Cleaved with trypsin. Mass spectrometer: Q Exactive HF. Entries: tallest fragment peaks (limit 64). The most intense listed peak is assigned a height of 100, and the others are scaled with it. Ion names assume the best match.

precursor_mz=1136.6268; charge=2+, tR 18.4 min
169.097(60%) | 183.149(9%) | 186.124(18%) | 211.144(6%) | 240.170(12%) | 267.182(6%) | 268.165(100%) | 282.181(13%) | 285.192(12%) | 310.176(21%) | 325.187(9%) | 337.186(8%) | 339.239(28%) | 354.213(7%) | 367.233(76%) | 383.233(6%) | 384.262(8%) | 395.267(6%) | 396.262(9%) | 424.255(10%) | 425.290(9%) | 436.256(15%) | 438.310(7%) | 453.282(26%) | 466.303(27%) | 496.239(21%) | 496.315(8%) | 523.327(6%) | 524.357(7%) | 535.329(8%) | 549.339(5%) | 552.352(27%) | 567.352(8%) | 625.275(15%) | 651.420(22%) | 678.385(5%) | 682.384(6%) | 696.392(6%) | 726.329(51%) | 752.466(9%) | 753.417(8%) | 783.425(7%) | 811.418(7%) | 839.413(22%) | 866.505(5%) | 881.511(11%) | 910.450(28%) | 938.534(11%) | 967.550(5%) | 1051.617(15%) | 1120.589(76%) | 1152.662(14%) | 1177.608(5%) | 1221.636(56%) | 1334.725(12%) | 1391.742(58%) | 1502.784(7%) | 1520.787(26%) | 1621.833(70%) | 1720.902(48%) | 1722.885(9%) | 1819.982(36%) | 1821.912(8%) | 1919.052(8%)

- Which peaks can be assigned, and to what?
  y2+ +YK 310.176, y4+ +GE 496.239, y5+ +E 625.275, y6+ +T 726.329, y7+ +I 839.413, y8+ +A 910.450, y10+ +PI 1120.589, y11+ +T 1221.636, y12+ +I 1334.725, y13+ +G 1391.742, y14+ +E 1520.787, y15+ +T 1621.833, y15++ 811.418, y16+ +V 1720.902, y17+ +V 1819.982, y18+ +V 1919.052, b2+ +GK 186.124, b4+ +PA 354.213, b5+ +V 453.282, b6+ +V 552.352, b7+ +V 651.420, b8+ +T 752.466, b9+ +E 881.511, b10+ +G 938.534, b11+ +I 1051.617, b12+ +T 1152.662, y14-H2O+ 1502.784, b2-NH3+ 169.097, b4-NH3+ 337.186, b5-NH3+ 436.256, b6-NH3+ 535.329, a5+ 425.290, a6+ 524.357, int PI-CO 183.149, int PI 211.144, int PAV 268.165, int PIA 282.181, int PAVV 367.233, int PIAI 395.267, int KPAV 396.262, int PAVVV 466.303, int PIAIT 496.315, int PAVVVT 567.352

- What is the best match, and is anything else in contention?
  GKPAVVVTEGITPIAITEGEYK - near certain

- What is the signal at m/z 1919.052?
  For m/z 1919.052, the assignment is y18+: the last 18 residues (VVVTEGITPIAITEGEYK), charge 1+.

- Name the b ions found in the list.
  b2, b4, b5, b6, b7, b8, b9, b10, b11 and b12.